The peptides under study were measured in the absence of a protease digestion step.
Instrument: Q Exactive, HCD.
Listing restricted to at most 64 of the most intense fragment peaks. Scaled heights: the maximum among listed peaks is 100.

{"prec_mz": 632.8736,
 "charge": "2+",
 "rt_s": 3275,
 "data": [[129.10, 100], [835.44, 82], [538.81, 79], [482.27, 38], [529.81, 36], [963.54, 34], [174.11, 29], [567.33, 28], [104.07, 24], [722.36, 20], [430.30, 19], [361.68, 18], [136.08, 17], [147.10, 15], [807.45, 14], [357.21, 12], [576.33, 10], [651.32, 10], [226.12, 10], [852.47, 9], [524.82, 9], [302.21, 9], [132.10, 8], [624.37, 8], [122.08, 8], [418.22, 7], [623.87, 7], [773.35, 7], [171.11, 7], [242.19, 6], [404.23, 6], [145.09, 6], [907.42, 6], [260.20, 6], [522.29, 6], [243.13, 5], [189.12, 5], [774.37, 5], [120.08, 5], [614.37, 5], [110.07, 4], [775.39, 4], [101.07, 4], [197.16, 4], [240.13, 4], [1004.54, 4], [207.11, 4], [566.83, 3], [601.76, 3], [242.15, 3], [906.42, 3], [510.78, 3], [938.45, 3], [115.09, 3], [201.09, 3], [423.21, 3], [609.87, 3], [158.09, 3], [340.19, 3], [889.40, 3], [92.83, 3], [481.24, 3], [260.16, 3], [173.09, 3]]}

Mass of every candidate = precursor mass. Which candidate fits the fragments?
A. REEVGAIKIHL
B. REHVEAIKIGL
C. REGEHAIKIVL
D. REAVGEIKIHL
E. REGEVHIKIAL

Candidate B. b and y ion matches: 2 for A, 14 for B, 2 for C, 2 for D and 2 for E.

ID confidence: high, 99%
Interpreted peaks: {"immonium H": 110.07, "y1": 132.10, "y2-H2O": 171.11, "int EA-CO": 173.09, "y2": 189.12, "int EA": 201.09, "int IK": 242.19, "y3": 302.21, "b6²⁺": 361.68, "b7²⁺": 418.22, "b3": 423.21, "y4": 430.30, "b8²⁺": 482.27, "b9-H2O²⁺": 529.81, "b9²⁺": 538.81, "b10²⁺": 567.33, "prec-H2O²⁺": 623.87, "b5": 651.32, "b6": 722.36, "a7": 807.45, "b7": 835.44, "b8": 963.54}